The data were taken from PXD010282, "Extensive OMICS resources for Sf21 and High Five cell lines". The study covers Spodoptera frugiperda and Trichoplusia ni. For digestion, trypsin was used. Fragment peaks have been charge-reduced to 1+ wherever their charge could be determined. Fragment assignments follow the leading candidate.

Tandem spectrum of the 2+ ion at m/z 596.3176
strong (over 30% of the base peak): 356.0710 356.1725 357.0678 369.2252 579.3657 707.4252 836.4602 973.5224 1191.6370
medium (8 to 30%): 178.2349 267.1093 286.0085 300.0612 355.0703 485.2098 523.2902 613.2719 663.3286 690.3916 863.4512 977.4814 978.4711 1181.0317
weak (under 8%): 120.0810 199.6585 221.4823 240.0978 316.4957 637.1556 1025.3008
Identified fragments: 369.2252 is y3 +PPR, 579.3657 is y5 +PL, 707.4252 is y6 +Q, 836.4602 is y7 +E, 973.5224 is y8 +H, 356.1725 is b3 +FAH, 485.2098 is b4 +E, 613.2719 is b5 +Q, 690.3916 is y6-NH3, 267.1093 is internal HE, 120.0810 is immonium F
Proposed peptide: FAHEQPLPPR, 0.99
Modifications: none | Error: +0.8 ppm | Cleavages seen: 5 of 9 | Organism: Trichoplusia ni | Order not fixed by the main ion series: F1-A2, P6-L7, P8-R10